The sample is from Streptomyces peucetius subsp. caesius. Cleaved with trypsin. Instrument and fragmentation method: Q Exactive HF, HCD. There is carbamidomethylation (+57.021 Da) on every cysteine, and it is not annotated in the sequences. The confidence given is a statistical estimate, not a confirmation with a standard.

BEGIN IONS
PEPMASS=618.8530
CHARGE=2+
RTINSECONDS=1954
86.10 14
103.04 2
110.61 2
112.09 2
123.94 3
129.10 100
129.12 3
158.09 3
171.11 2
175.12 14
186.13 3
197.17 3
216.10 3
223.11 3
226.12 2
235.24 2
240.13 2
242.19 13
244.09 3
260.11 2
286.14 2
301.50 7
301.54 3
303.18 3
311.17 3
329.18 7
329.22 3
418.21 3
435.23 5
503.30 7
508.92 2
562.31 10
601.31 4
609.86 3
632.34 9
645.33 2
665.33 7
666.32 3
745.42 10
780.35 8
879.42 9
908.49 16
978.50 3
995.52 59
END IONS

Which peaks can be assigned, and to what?
y1 175.12
y4 503.30
y5 632.34
y6 745.42
y7 908.49
y8 995.52
y9^2 562.31
b2 242.19
b3 329.22
y1-17 158.09
y8-17 978.50
p-18^2 609.86
int. SQ 216.10
int. SQL-18 311.17
int. SQL 329.18
immonium L/I 86.10
immonium R-17 112.09

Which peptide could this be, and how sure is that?
LKSYLESQLR, 0.99